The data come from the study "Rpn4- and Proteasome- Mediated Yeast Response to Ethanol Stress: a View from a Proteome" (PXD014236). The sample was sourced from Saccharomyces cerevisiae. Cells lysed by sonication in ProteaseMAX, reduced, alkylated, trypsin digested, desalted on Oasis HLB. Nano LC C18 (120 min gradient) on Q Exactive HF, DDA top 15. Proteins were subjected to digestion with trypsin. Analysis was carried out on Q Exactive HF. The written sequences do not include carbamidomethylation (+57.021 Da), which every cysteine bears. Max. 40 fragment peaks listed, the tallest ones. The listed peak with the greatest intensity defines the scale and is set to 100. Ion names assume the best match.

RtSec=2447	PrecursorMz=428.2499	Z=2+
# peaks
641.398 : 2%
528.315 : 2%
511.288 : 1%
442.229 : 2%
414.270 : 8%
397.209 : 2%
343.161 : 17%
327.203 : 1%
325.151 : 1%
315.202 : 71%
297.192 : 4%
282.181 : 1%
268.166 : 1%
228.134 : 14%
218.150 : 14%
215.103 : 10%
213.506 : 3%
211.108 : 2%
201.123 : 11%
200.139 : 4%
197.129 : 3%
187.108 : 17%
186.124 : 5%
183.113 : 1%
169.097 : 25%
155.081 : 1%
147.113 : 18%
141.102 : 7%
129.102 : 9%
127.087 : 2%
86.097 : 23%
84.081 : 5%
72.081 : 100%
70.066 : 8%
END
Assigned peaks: y1+ at 147.113, y2+ at 218.150, y3+ at 315.202, y4+ at 414.270, y5+ at 528.315, y6+ at 641.398, b2+ at 215.103, b4+ at 442.229, y1-H2O+ at 129.102, y2-H2O+ at 200.139, y2-NH3+ at 201.123, y3-H2O+ at 297.192, y5-NH3+ at 511.288, a2+ at 187.108, internal PA-CO at 141.102, internal PA at 169.097, internal VP at 197.129, internal LN at 228.134, internal VPA at 268.166, internal LNV at 327.203, internal DLN at 343.161, immonium P at 70.066, immonium V at 72.081, immonium K-NH3 at 84.081, immonium L/I at 86.097
Call: VDLNVPAK (0.99)
Modifications: none | Theoretical neutral mass: 854.4862 Da | Mass error: -1.1 ppm | Explained intensity: 95% | Bond coverage: 6 of 7 | Precursor neutral mass: 854.485 Da | Peptide ends: one end was not made by the enzyme | Order taken from the database: V1-D2